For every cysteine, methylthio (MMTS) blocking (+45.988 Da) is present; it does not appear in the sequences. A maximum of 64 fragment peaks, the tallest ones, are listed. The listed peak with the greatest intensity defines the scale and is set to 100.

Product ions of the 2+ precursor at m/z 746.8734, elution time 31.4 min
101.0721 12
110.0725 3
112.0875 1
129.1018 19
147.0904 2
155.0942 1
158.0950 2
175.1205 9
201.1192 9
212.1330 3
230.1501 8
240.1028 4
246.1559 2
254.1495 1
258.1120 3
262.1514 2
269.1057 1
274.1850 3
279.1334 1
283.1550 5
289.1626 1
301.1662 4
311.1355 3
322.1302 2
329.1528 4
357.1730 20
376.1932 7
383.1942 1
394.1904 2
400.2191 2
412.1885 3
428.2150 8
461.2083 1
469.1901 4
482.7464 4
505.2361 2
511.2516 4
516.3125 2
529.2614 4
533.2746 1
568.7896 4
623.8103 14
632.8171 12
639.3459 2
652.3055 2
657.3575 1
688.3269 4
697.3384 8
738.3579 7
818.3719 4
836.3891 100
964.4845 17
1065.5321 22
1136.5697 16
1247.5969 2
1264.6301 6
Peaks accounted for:
175.12 → y1 +R
289.16 → y3 +GG
376.19 → y4 +S
505.24 → y5 +E
652.31 → y6 +F
836.39 → y8 +PS
964.48 → y9 +K
482.75 → y9++
1065.53 → y10 +T
533.27 → y10++
1136.57 → y11 +A
568.79 → y11++
1264.63 → y12 +Q
632.82 → y12++
697.34 → y13++ +E
357.17 → b3 +VEQ
428.22 → b4 +A
529.26 → b5 +T
657.36 → b6 +K
158.10 → y1-NH3
818.37 → y8-H2O
1247.60 → y12-NH3
623.81 → y12-H2O++
688.33 → y13-H2O++
511.25 → b5-H2O
639.35 → b6-H2O
400.22 → a4
738.36 → parent-NH3++
230.15 → internal TK
101.07 → immonium Q
112.09 → immonium R-NH3
Likeliest peptide: VEQATKPSFESGGR
Match probability: 99%
Chemical formula: C63H101N19O23
Calculated mass: 1491.7318 Da
Error: +0.3 ppm
Explained intensity: 78%
Bonds covered: 11 of 13
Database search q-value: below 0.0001
Observed mass: 1491.732 Da
Stretches of unproven order: P7-S8

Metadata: Origin (species): Gallus gallus. The protease used was trypsin. Instrument for these spectra: Q Exactive.